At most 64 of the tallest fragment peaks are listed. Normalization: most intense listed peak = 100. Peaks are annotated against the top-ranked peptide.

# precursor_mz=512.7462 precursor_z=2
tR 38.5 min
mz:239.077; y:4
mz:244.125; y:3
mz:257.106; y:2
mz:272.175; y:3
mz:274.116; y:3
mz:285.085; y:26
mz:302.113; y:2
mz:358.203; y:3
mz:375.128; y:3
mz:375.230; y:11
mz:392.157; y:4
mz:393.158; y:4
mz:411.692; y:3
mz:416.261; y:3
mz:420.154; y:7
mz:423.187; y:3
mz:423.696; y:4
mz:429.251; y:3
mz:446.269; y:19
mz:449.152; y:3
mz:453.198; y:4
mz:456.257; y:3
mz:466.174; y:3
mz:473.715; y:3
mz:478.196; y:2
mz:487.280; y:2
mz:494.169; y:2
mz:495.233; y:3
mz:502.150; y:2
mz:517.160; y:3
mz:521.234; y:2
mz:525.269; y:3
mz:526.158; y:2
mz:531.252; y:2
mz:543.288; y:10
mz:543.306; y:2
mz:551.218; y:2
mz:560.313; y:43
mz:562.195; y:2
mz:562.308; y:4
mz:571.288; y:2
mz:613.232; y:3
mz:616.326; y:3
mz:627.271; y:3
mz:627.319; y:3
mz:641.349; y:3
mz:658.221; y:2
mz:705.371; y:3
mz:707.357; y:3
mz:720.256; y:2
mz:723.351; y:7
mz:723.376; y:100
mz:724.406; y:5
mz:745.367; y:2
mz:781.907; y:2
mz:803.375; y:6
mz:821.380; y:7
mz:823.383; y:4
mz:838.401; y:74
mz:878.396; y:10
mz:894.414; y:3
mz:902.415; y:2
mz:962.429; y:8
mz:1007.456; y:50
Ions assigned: a2 274.116, b2 302.113, y3-NH3 358.203, y3 375.230, y4 446.269, y5-NH3 543.288, y5 560.313, b4-NH3 562.195, y6-H2O 705.371, b6-NH3 720.256, y6 723.376, y7-NH3 821.380, y7 838.401
Best hit: WDYNASIR
Estimated confidence: confident, 99%
Could also be: nothing close
Explained intensity: 54%
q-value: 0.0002

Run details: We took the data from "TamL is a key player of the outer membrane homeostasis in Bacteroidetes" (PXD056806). The biological material was derived from Flavobacterium johnsoniae. Sample details: medium: CYE medium. The peptides result from digestion with trypsin. Spectrometer: timsTOF Pro.